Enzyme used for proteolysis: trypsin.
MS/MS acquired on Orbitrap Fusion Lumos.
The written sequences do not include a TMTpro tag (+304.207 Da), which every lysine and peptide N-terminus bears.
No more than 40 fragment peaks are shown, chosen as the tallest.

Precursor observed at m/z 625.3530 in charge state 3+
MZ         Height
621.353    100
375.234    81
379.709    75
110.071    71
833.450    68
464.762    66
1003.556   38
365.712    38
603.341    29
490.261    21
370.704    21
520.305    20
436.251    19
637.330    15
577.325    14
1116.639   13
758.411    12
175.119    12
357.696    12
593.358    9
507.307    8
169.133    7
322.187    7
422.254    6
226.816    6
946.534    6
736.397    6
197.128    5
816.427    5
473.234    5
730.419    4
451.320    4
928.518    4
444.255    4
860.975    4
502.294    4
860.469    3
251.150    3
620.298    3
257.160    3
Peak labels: 175.119 -> y1, 375.234 -> y3, 490.261 -> y4, 637.330 -> y5, 736.397 -> y6, 833.450 -> y7, 946.534 -> y8, 1003.556 -> y9, 1116.639 -> y10, 520.305 -> b3, 621.353 -> b4, 758.411 -> b5, 379.709 -> b5 2+, 436.251 -> b6 2+, 928.518 -> b7, 464.762 -> b7 2+, 257.160 -> y2-NH3, 473.234 -> y4-NH3, 620.298 -> y5-NH3, 816.427 -> y7-NH3, 502.294 -> b3-H2O, 603.341 -> b4-H2O, 370.704 -> b5-H2O 2+, 593.358 -> a4, 730.419 -> a5, 169.133 -> int(PV-CO), 197.128 -> int(PV), 251.150 -> int(HL), 110.071 -> immonium H
Sequence: GGTTHLGLPVFN(deam)TVR
Probability: 0.99
Modified residues: deamidation on N12
Elemental formula: C78[13C]7H137N21[15N]2O24
Monoisotopic mass: 1873.0382 Da
Mass error: -0.6 ppm
Cleavages seen: 11 of 14
Neutral mass: 1873.037 Da